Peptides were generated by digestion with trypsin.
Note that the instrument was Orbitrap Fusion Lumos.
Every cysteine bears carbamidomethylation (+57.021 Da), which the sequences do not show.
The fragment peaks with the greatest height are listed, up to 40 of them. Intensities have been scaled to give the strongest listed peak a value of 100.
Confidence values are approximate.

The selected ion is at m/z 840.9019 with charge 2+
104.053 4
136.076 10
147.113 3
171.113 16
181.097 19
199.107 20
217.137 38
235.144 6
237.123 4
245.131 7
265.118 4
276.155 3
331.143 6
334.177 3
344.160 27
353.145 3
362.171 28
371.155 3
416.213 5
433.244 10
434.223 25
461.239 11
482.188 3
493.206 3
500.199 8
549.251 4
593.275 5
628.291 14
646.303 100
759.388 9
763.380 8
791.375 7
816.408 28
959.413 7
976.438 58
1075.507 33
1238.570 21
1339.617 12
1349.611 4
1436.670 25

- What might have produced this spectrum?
  MLPTYVCGLPDGTEK 0.99

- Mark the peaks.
  y1 147.113 | y2 276.155 | y4 434.223 | y5 549.251 | y6 646.303 | y7 759.388 | y8 816.408 | y9 976.438 | y10 1075.507 | y11 1238.570 | y12 1339.617 | y13 1436.670 | b2 245.131 | y4-H2O 416.213 | y6-H2O 628.291 | y9-NH3 959.413 | a2 217.137 | GL internal 171.113 | PT-H2O internal 181.097 | PT internal 199.107 | TY-CO internal 237.123 | TY internal 265.118 | CGL internal 331.143 | PTY-H2O internal 344.160 | PTY internal 362.171 | PDGT internal 371.155 | PTYV internal 461.239 | PDGTE internal 500.199 | imm. M 104.053 | imm. Y 136.076

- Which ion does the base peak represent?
  You are looking at y6 at m/z 646.303, which corresponds to the last 6 residues (PDGTEK), charge 1+.

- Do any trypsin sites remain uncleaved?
  Missed cleavages: none.